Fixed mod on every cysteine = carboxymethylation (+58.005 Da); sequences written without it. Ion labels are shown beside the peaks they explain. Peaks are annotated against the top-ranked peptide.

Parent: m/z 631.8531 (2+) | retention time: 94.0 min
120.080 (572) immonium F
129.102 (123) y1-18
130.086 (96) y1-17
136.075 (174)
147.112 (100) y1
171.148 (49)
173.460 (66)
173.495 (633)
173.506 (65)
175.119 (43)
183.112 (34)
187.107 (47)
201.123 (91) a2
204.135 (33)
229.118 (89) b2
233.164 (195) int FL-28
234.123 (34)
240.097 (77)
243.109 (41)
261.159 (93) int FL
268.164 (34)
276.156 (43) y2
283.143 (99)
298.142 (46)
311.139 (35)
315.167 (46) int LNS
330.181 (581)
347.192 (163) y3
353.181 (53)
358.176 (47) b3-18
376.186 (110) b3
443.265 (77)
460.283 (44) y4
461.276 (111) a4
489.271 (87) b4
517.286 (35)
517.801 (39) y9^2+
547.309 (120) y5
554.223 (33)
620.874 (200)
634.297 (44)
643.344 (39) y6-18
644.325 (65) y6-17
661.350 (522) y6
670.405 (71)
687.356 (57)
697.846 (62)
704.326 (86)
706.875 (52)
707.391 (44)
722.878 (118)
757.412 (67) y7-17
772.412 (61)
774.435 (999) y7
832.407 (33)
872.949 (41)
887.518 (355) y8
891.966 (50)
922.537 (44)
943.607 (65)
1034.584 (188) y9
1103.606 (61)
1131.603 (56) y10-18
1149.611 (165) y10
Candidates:
  LS[+27.9949]FLLNSIAEK 0.85
Modifications: formylation on S2; Molecular formula: C58H95N13O18; Calculated monoisotopic mass: 1261.6918 Da; Explained intensity: 58%; Bond coverage: 10 of 10; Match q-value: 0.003; From protein: BPI fold containing family B member 1 (BPIFB1, A0A4X1T1S8)

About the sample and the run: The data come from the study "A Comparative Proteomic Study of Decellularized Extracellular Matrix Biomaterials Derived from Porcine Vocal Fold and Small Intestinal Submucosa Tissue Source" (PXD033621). The biological source of the sample is Sus scrofa. Recorded for this sample: material: vocal fold; treatment: decellularized. Peptides were generated by digestion with trypsin. Instrument for these spectra: Orbitrap Fusion.